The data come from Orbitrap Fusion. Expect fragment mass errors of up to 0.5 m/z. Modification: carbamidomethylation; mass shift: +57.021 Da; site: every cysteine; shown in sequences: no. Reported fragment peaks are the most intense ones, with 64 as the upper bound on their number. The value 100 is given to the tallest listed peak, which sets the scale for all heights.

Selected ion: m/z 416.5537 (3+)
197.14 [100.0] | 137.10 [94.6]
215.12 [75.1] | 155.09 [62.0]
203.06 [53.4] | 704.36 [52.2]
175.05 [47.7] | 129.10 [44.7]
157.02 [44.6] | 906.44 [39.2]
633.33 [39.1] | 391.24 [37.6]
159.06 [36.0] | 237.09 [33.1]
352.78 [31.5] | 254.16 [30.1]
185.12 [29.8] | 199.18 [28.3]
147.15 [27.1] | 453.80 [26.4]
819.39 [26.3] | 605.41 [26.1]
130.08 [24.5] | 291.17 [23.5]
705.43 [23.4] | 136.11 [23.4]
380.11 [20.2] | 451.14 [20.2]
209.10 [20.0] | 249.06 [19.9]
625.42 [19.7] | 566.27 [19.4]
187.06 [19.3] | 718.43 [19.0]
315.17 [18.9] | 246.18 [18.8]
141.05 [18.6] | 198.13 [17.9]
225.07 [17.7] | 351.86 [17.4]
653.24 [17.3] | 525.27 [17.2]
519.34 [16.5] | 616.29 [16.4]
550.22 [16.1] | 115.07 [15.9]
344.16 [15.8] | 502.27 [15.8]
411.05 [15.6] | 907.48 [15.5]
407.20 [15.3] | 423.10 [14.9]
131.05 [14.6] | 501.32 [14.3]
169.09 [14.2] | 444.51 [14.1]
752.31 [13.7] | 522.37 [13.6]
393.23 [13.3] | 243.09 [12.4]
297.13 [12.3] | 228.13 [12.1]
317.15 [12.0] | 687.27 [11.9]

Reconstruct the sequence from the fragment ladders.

Neutral precursor mass: 1246.639 Da, from m/z 416.5537 at charge 3+.

y series from the C-terminal end, starting value H2O + H+ (19.018):
y? 155.09: +136.07 = an unread stretch
y? 254.16: +99.07 = V
y? 391.24: +137.08 = H
y? 519.34: +128.10 = K/Q
y? 633.33: +113.99 = N
y? 704.36: +71.03 = A
y? 819.39: +115.03 = D
y? 906.44: +87.05 = S
How far from the last y ion to MH+? 341.21 = an unread stretch

Result: {341.21}SDAN(K/Q)HV{136.07}, incomplete where a mass is shown.

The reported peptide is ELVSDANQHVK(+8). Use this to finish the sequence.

ELV accounts for the 341.21 gap (calc. 341.195).
K(+8) accounts for the 136.07 gap (calc. 136.109).
Total: 1246.640 Da calculated, 1246.639 Da from the precursor.

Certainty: 0.99
Assigned peaks: y(1) = 155.09, y(2) = 254.16, y(3) = 391.24, y(4) = 519.34, y(5) = 633.33, y(5) 2+ = 317.15, y(6) = 704.36, y(6) 2+ = 352.78, y(7) = 819.39, y(8) = 906.44, y(8) 2+ = 453.80, b(2) = 243.09, y(1)-H2O = 137.10, y(4)-H2O = 501.32, y(4)-NH3 = 502.27, y(5)-NH3 = 616.29, b(2)-H2O = 225.07, a(2) = 215.12, y(6) isotope = 705.43, y(8) isotope = 907.48